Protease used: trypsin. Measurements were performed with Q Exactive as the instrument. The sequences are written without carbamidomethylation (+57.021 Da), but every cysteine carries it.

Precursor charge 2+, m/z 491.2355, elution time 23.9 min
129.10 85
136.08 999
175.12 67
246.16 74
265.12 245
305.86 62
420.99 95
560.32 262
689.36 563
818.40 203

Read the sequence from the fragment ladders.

The precursor ion (m/z 491.2355, charge 2+) has a neutral mass of 980.456 Da.

Stepping through the y ions from the C-terminus, beginning from water plus a proton (19.018):
y1 175.12: +156.10 = R
y2 246.16: +71.04 = A
y? 560.32: +314.16 = a gap consistent with K + W
y? 689.36: +129.04 = E
y? 818.40: +129.04 = E
Interval from the last y ion to the full peptide (MH+): 163.06 = Y

What the steps support is YEE{314.16}AR; they leave the rest open.

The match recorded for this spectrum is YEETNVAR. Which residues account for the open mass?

TNV weighs 314.159, for the gap of 314.16.
Whole peptide: calculated 980.456 Da, measured 980.456.

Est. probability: 99%
Matched peaks: 136.08 imm Y; 175.12 y1; 246.16 y2; 265.12 a2; 560.32 y5; 689.36 y6; 818.40 y7